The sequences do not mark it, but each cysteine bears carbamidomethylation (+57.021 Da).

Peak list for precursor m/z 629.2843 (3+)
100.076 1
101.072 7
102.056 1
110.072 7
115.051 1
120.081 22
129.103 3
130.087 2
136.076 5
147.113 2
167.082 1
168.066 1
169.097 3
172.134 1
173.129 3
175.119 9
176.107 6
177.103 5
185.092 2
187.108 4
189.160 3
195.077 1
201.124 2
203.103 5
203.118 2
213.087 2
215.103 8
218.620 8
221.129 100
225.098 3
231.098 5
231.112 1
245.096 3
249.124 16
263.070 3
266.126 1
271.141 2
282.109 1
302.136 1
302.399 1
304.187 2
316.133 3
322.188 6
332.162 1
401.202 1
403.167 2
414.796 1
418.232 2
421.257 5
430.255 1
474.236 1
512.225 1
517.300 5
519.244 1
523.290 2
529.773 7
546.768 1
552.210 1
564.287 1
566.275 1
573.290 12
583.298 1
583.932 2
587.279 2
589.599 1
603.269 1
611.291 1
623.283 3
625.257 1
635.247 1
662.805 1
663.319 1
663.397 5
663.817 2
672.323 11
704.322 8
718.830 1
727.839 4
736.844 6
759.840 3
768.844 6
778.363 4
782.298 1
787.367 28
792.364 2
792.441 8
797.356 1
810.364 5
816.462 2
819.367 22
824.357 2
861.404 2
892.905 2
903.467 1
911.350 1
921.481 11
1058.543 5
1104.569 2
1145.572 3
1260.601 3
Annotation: 175.12 -> y1 +R | 322.19 -> y2 +F | 421.26 -> y3 +V | 663.40 -> y4 +K(gg) | 792.44 -> y5 +E | 921.48 -> y6 +E | 1058.54 -> y7 +H | 529.77 -> y7^2 | 1145.57 -> y8 +S | 573.29 -> y8^2 | 1260.60 -> y9 +D | 704.32 -> y10^2 +M(ox) | 768.84 -> y11^2 +E | 819.37 -> y12^2 +T | 892.91 -> y13^2 +F | 249.12 -> b2 +TF | 903.47 -> y6-H2O | 564.29 -> y8-H2O^2 | 672.32 -> y10-CH4SO^2 | 736.84 -> y11-CH4SO^2 | 759.84 -> y11-H2O^2 | 787.37 -> y12-CH4SO^2 | 810.36 -> y12-H2O^2 | 231.11 -> b2-H2O | 332.16 -> b3-H2O | 221.13 -> a2 | 623.28 -> precursor-H2O^3 | 203.10 -> int TE-CO | 213.09 -> int TE-H2O | 225.10 -> int SH | 231.10 -> int TE | 263.07 -> int M(ox)D | 102.06 -> E immonium | 110.07 -> H immonium | 120.08 -> F immonium
First choice: TFTEM(ox)DSHEEK(gg)VFR (99%)
Formula: C80H120N22O29S
Monoisotopic mass: 1884.8312 Da
Error: -0.1 ppm
Protein match: Coatomer subunit delta (ARCN1, P48444)
Location: 132-145
Species: Homo sapiens
Measured neutral mass: 1884.831 Da
Order not shown by the fragments: none

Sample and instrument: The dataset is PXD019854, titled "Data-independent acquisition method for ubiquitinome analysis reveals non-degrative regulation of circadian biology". The sample was prepared from Homo sapiens. Proteolytic enzyme: trypsin. Fragment spectra were generated by HCD and measured on Q Exactive.